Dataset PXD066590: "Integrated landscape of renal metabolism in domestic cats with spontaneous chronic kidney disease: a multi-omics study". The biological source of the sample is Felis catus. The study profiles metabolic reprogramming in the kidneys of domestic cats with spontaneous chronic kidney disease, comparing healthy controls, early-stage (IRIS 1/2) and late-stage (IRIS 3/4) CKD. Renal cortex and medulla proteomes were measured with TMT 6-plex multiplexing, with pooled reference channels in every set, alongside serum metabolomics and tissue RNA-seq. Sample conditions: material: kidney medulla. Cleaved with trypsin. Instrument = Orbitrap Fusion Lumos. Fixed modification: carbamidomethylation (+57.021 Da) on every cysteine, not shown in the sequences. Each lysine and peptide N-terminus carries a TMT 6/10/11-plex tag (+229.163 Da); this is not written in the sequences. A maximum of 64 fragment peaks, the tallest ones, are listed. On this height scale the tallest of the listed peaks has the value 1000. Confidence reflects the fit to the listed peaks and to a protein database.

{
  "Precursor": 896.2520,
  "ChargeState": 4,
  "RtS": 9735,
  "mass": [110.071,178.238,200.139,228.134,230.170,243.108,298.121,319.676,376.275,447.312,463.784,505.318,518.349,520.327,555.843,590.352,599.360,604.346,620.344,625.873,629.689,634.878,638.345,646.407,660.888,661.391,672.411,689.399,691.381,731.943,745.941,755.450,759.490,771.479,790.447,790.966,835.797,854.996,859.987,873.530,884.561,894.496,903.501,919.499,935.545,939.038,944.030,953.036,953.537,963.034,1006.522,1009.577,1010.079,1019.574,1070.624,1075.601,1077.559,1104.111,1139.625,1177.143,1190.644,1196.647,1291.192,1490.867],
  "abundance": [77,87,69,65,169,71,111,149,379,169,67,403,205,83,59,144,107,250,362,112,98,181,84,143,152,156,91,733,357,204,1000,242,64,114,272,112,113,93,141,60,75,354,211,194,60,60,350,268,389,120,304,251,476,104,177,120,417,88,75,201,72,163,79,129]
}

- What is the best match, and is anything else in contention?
  RQELVALASALQAQESLLSDVEQNLQAAK, 0.99

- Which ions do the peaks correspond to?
  376.275 y1
755.450 b12 2+
518.349 y3
1177.143 b20 2+
634.878 b10 2+
230.170 intact tag
447.312 y2
590.352 b9-H2O 2+
646.407 y4
963.034 b16 2+
625.873 b10-H2O 2+
790.966 b13 2+
599.360 b9 2+
1019.574 b17 2+
854.996 b14 2+
520.327 b7 2+
1291.192 b22 2+
463.784 b6 2+
759.490 y5
873.530 y6
555.843 b8 2+

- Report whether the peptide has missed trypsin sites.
  The number of missed sites is 1: after R1.

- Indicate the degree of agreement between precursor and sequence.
  Since the calculated m/z is 896.2530, the error works out to -1.2 ppm.

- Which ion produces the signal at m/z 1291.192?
  m/z 1291.192: b22 2+, the first 22 residues (RQELVALASALQAQESLLSDVE), charge 2+.

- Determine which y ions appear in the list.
  y1, y2, y3, y4, y5 and y6.